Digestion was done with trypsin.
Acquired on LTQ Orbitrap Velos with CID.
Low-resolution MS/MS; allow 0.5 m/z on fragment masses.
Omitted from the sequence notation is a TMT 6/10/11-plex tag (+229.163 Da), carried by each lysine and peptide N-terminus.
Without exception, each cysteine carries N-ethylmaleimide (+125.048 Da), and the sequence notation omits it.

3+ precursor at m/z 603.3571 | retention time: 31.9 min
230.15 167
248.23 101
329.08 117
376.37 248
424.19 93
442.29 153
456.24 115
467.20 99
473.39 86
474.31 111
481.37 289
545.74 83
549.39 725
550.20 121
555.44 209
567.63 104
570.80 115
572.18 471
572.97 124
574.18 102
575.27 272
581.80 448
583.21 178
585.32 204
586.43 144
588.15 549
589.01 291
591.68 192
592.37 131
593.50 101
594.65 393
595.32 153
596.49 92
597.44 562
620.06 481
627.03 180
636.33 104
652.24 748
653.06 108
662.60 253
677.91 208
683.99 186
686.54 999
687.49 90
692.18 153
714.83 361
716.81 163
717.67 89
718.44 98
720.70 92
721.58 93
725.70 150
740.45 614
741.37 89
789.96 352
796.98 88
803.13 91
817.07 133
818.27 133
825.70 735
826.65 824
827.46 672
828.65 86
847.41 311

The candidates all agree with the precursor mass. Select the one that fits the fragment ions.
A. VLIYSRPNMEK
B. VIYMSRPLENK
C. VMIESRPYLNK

Option A. Series b and y, matched ions: 16 for A, 7 for B and 6 for C.

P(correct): 99%
Annotated peaks:
b9++	652.24
y10++	740.45
parent-H2O+++	597.44
y5	847.41
b6++	481.37
y1	376.37
b3	555.44
y9++	683.99
b2	442.29
y3	636.33
b4	718.44
y5++ or b2-H2O	424.19
y7++	545.74